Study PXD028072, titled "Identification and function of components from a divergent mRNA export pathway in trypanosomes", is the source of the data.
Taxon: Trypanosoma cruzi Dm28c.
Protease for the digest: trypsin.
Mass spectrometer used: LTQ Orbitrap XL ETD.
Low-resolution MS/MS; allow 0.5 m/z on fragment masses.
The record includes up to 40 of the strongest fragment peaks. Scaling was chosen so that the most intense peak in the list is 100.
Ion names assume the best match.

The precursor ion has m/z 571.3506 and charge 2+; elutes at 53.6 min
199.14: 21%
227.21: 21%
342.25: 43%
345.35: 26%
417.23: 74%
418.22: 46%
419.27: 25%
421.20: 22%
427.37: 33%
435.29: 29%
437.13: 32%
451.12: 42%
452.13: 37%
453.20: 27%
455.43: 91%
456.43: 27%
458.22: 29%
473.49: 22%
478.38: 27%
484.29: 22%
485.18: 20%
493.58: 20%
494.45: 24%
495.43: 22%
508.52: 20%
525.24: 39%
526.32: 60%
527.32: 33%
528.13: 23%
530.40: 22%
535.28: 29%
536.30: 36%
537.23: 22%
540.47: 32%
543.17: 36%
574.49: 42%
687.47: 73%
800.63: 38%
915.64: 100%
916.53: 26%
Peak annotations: 345.35 is y3; 473.49 is y4; 574.49 is y5; 687.47 is y6; 800.63 is y7; 915.64 is y8; 227.21 is b2; 342.25 is b3; 455.43 is b4; 199.14 is a2; 427.37 is a4; 456.43 is b4 M+1; 916.53 is y8 M+1
Hits:
1. IIDLITQAVR	99%
PTMs: none | Mass error: -0.0 ppm | Share of listed intensity explained: 40% | Protein match: Protein mkt1 (TCDM_02077, V5BX20) | Residues: 48-57 | Protein's organism: Trypanosoma cruzi | Residues whose order the peaks leave open: A8-R10